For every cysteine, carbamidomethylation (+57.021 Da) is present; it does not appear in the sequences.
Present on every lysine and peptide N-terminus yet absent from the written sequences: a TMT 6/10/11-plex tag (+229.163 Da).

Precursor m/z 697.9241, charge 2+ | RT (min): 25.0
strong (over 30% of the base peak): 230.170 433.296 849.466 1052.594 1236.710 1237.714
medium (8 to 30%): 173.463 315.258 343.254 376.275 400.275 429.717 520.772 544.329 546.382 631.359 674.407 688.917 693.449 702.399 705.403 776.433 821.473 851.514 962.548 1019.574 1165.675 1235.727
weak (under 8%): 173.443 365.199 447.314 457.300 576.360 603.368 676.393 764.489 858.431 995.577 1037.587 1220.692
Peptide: LGGSSAFIGK
How sure: near certain, 99%
Mods: only the fixed ones | Chemical formula: C58[13C]8H109N13[15N]2O17 | Theoretical neutral mass: 1393.8335 Da | Matched intensity: 63% | Cleavages seen: 9 of 9 | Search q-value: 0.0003 | Measured neutral mass: 1393.834 Da | Residues the ladder does not order: none
Assignments:
230.17,tag ion
315.26,a1
343.25,b1
376.28,y1
400.28,b2
433.30,y2
457.30,b3
544.33,b4
546.38,y3
603.37,a5
631.36,b5
674.41,a6
688.92,prec-H2O++
693.45,y4
702.40,b6
764.49,y5
821.47,a7
849.47,b7
851.51,y6
962.55,b8
995.58,y8
1019.57,b9
1052.59,y9

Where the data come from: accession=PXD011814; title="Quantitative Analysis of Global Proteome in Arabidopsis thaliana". Species of origin: Arabidopsis thaliana. Recorded for this sample: material: seedling. The digestion used trypsin. Measured on Q Exactive (HCD).